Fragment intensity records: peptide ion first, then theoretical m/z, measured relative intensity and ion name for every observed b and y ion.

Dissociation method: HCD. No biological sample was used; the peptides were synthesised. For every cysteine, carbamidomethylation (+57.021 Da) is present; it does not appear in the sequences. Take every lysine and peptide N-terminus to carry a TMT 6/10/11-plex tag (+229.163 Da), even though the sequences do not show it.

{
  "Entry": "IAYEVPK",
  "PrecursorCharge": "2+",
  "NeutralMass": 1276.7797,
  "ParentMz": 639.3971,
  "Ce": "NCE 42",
  "data": [[343.254,31,"b1"],[376.276,14,"y1"],[414.291,31,"b2"],[473.328,100,"y2"],[572.397,13,"y3"],[577.355,18,"b3"],[701.440,5,"y4"],[706.397,56,"b4"],[805.466,18,"b5"],[864.503,5,"y5"],[935.540,8,"y6"]]
}

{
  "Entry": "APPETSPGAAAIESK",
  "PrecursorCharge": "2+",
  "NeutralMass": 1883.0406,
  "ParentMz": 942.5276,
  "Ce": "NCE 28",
  "data": [[301.207,32,"b1"],[376.276,3,"y1"],[398.260,4,"b2"],[463.308,8,"y2"],[592.350,4,"y3"],[624.355,4,"b4"],[705.434,2,"y4"],[725.403,2,"b5"],[743.901,2,"y13^2"],[776.472,2,"y5"],[792.428,100,"y14^2"],[812.435,5,"b6"],[847.509,2,"y6"],[1072.620,6,"y9"],[1159.652,2,"y10"],[1260.700,2,"y11"],[1583.848,3,"y14"]]
}

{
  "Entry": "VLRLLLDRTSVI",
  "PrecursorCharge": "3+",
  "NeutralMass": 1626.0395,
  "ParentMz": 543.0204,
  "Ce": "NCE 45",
  "data": [[132.102,25,"y1"],[231.170,12,"y2"],[299.716,57,"b3^2"],[329.239,82,"b1"],[412.800,16,"b5^2"],[442.323,44,"b2"],[469.342,11,"b6^2"],[526.855,100,"b7^2"],[575.351,36,"y5"],[593.369,9,"y10^2"],[690.378,32,"y6"],[803.462,50,"y7"],[916.546,24,"y8"],[1029.630,14,"y9"]]
}

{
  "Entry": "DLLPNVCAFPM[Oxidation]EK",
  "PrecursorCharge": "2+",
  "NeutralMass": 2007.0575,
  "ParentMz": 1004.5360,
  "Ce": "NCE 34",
  "data": [[345.197,22,"b1"],[376.276,21,"y1"],[458.281,49,"b2"],[505.318,5,"y2"],[564.275,1,"y7^2"],[571.365,100,"b3"],[668.418,2,"b4"],[719.357,1,"y10^2"],[749.406,23,"y4"],[782.461,8,"b5"],[881.529,10,"b6"],[896.475,5,"y5"],[967.512,4,"y6"],[1041.560,5,"b7"],[1112.597,8,"b8"],[1127.543,6,"y7"],[1226.611,2,"y8"],[1259.666,12,"b9"],[1437.707,15,"y10"],[1550.791,1,"y11"]]
}